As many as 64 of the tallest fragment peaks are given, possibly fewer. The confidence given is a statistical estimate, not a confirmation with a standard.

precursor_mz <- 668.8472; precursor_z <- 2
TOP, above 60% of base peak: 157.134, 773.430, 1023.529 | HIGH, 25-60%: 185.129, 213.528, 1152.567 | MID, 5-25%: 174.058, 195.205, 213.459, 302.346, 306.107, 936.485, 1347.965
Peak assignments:
y8+ 773.430
y9+ +Y 936.485
y10+ +S 1023.529
y11+ +E 1152.567
b2+ +AI 185.129
a2+ 157.134
Best match: AIESYGTASGKPR (90%)
Molecular formula: C57H93N17O20
Error: +1.2 ppm
Bonds covered: 4 of 12
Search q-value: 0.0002
Protein: Peptidyl-prolyl cis-trans isomerase C, mitochondrial (CPR3, P25719)
Taxon: Saccharomyces cerevisiae
Stretches of unproven order: A1-I2, G6-R13

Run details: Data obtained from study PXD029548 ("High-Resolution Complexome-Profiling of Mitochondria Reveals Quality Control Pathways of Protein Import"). Sample: Saccharomyces cerevisiae. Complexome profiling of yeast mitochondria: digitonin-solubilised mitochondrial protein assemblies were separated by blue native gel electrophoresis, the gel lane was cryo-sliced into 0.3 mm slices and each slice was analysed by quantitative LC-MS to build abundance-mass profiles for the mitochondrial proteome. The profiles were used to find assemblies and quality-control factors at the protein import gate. Proteins were proteolysed with trypsin. These spectra were measured on Orbitrap Exploris 480.